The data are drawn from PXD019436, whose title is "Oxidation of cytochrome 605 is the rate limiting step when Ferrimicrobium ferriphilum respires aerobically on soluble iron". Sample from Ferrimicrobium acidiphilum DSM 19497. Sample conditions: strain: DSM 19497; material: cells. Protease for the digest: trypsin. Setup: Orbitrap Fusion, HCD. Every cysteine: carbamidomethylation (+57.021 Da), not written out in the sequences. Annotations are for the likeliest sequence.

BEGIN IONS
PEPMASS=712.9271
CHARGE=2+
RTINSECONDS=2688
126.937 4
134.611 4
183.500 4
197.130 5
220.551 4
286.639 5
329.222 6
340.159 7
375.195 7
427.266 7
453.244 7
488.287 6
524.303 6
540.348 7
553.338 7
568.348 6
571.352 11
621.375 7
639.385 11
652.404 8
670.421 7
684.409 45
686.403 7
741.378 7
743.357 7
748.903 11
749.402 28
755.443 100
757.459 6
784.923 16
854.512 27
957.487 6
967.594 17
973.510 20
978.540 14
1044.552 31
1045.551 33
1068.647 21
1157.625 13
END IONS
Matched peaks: 755.443 [y(7)] | 854.512 [y(8) +V] | 967.594 [y(9) +L] | 1068.647 [y(10) +T] | 571.352 [b(6)] | 670.421 [b(7) +V] | 553.338 [b(6)-H2O] | 652.404 [b(7)-H2O]
Call: VSGLTLVPIAELGR
Conf.: high
Mods: none; Chemical formula: C64H113N17O19; Monoisotopic mass: 1423.8399 Da; Explained intensity: 36%; Organism: Ferrimicrobium acidiphilum; Precursor neutral mass: 1423.840 Da; Residues whose order the peaks leave open: V1-L4, P8-R14